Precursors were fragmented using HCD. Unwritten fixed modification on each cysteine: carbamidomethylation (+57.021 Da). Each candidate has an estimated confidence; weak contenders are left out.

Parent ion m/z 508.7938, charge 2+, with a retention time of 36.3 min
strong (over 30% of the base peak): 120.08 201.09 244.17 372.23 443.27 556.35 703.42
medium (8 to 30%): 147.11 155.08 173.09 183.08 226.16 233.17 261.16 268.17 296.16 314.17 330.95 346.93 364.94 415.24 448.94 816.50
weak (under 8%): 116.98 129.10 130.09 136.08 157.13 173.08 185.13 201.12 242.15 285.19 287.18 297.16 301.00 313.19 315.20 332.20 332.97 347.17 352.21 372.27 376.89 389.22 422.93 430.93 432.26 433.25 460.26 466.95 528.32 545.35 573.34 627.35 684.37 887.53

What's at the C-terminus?
Lysine, symbol K.

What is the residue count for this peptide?
Residue count: 10.

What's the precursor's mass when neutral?
1015.573 Da, which is the difference m/z − 1.00728 multiplied by 2.

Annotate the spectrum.
mz,ion
120.08,imm F
129.10,y1-H2O
130.09,y1-NH3
147.11,y1
157.13,int(AL-CO)
173.09,a2
183.08,b2-H2O
185.13,int(AL)
201.09,b2
226.16,y2-H2O
233.17,int(LF-CO)
242.15,int(LAG)
244.17,y2
261.16,int(LF)
296.16,b3-H2O
313.19,int(LAGA)
314.17,b3
315.20,y3
332.20,int(ALF)
352.21,y7(2+)
372.23,y4
389.22,int(FLAG)
443.27,y5
556.35,y6
627.35,b6-H2O
684.37,b7-H2O
703.42,y7
816.50,y8
887.53,y9

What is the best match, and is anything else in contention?
1. EALFLAGAPK	99%

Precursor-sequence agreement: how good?
The theoretical m/z is 508.7924, which gives an error of +2.8 ppm.